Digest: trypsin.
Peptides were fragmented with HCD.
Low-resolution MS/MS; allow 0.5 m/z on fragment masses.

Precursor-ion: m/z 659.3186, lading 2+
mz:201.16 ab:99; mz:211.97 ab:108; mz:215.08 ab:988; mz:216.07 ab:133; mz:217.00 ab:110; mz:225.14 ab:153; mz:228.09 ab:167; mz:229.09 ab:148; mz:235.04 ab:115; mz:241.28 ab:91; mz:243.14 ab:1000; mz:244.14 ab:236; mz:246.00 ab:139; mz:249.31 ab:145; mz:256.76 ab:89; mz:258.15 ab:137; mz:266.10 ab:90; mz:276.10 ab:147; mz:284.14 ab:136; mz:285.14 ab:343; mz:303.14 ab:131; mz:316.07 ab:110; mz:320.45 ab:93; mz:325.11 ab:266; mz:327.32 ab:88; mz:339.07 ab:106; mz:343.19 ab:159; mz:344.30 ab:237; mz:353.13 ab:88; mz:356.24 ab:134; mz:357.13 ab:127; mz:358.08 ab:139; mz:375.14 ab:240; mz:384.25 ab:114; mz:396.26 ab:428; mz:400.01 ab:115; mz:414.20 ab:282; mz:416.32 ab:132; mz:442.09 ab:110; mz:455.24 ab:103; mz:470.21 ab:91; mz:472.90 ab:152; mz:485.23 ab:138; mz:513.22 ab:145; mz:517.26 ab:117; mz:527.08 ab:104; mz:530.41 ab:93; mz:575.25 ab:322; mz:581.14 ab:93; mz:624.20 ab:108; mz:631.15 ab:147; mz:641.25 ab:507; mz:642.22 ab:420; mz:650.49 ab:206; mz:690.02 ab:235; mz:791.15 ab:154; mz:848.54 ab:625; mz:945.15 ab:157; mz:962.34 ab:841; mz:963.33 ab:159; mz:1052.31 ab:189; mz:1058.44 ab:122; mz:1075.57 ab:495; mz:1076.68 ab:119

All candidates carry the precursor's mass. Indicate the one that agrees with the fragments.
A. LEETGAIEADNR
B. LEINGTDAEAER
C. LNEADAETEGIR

It's B: LEINGTDAEAER. Series b and y, matched ions: 4 for A, 12 for B and 4 for C.

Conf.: 99%
Fragment matches: a2 at 215.08, b2-H2O at 225.14, b2 at 243.14, b3 at 356.24, y3 at 375.14, y7++ at 396.26, b4 at 470.21, b5 at 527.08, y5 at 575.25, parent-H2O++ at 650.49, y7 at 791.15, y8 at 848.54, y9 at 962.34, y9 isotope at 963.33, y10-NH3 at 1058.44, y10 at 1075.57, y10 isotope at 1076.68